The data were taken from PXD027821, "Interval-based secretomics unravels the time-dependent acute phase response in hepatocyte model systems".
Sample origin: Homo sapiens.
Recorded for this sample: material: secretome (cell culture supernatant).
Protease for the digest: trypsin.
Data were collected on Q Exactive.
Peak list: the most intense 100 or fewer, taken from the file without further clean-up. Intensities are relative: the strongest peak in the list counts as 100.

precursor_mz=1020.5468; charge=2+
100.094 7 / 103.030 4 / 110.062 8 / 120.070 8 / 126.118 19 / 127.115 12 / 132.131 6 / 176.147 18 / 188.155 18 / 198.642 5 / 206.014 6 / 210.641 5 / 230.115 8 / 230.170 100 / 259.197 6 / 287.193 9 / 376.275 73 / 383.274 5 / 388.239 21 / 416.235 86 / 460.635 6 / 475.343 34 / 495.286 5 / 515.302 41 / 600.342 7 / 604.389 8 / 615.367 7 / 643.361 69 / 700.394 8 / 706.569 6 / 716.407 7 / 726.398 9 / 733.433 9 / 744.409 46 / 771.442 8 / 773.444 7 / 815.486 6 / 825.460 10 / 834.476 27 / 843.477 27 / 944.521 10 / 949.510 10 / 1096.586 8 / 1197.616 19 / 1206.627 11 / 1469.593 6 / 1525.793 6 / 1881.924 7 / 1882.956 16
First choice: (tmt)-GEVQTVTFDTEEVK(tmt) - 0.99
Modifications: a TMT 6/10/11-plex tag on the N-terminus and a TMT 6/10/11-plex tag on K14
Calculated monoisotopic mass: 2039.0828 Da
Precursor error: -1.9 ppm
Explained intensity: 80%
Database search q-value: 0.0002
Protein match: Collagen alpha-1(XII) chain (COL12A1, Q99715)
Species: Homo sapiens
Peak labels: whole tag = 230.170, b2 = 416.235, y1 = 376.275, b4 = 643.361, b5 = 744.409, b3 = 515.302, y2 = 475.343, y5 = 834.476, b6 = 843.477, a2 = 388.239, y8 = 1197.616, tag reporter = 126.118, b9 = 1206.627, b6-H2O = 825.460, y6 = 949.510, b7 = 944.521, b1 = 287.193, b5-H2O = 726.398, y4 = 733.433, y3 = 604.389, QT internal = 230.115, y7 = 1096.586, y4-NH3 = 716.407, a4 = 615.367, a6 = 815.486, a1 = 259.197, y11 = 1525.793